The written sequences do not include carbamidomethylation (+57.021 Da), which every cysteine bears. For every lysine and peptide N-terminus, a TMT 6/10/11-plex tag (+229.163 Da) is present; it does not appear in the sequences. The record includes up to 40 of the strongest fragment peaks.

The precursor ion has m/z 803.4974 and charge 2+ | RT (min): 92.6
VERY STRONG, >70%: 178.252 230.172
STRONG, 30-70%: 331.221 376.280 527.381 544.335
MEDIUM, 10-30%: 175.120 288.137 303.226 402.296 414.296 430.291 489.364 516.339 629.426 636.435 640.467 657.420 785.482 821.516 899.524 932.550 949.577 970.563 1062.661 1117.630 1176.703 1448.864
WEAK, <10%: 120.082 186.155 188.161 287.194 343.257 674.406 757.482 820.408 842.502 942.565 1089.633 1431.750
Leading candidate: TVNLQGGAFLK [99%]
Calculated monoisotopic mass: 1604.9656 Da
Mass error: +9.1 ppm
Bonds covered: 10 of 10
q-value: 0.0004
Organism: Desulfitobacterium hafniense
Observed mass: 1604.980 Da
Residues the ladder does not order: none
Peak labels: 120.082 immonium F, 230.172 whole tag, 303.226 a1, 331.221 b1, 376.280 y1, 402.296 a2, 430.291 b2, 489.364 y2, 516.339 a3, 544.335 b3, 629.426 a4, 636.435 y3, 657.420 b4, 757.482 a5, 785.482 b5, 821.516 y6, 842.502 b6, 899.524 b7, 932.550 y7-NH3, 942.565 a8, 949.577 y7, 970.563 b8, 1062.661 y8, 1089.633 a9, 1117.630 b9, 1176.703 y9

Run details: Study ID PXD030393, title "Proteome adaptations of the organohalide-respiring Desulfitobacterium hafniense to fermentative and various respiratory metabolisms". Organism of origin: Desulfitobacterium hafniense DCB-2. Sample conditions: strain: DCB-2; material: cells; extract: OFF-Gel peptide fraction; fraction: 12. Proteolytic enzyme: trypsin. Fragment spectra were generated by HCD and measured on Orbitrap Fusion Lumos.